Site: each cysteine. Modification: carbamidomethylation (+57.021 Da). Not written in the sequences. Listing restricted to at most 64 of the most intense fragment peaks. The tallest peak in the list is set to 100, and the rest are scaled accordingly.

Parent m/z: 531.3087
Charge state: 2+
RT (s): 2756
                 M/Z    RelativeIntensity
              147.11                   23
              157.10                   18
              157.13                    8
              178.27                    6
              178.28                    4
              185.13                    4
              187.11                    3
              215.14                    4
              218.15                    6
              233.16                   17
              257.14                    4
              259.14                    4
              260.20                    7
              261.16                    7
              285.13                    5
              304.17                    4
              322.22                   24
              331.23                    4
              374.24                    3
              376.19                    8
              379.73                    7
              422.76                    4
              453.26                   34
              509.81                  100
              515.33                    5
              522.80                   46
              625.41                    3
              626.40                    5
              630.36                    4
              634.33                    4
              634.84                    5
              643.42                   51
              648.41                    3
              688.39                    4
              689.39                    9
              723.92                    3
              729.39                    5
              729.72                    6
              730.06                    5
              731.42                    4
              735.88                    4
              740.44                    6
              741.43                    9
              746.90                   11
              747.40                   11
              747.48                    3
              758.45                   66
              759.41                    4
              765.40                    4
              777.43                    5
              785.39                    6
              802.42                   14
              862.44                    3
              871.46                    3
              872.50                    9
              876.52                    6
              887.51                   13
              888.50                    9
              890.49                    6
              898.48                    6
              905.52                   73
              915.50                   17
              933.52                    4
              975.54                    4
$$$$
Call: [+43.0058]-LFDIRNLK (probable)
Elemental formula: C48H80N14O13; Monoisotopic mass: 1060.6029 Da; Share of listed intensity explained: 59%; Backbone bonds with an ion: 6 of 7; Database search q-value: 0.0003; Residues the ladder does not order: I4-R5
Ion assignments: 147.11 -> y1; 260.20 -> y2; 374.24 -> y3; 643.42 -> y5; 322.22 -> y5(2+); 758.45 -> y6; 379.73 -> y6(2+); 905.52 -> y7; 453.26 -> y7(2+); 157.10 -> b1; 304.17 -> b2; 802.42 -> b6; 915.50 -> b7; 626.40 -> y5-NH3; 740.44 -> y6-H2O; 741.43 -> y6-NH3; 887.51 -> y7-H2O; 888.50 -> y7-NH3; 785.39 -> b6-NH3; 898.48 -> b7-NH3; 522.80 -> p-NH3(2+); 376.19 -> int FDI

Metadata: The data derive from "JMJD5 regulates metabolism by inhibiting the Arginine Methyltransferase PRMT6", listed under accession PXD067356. The study's record names Homo sapiens and Mus musculus. Conditions of this sample: genotype: JMJD5 catalytically dead mutant. Digestion protease: trypsin. Instrument: Orbitrap Fusion Lumos; fragmentation: HCD.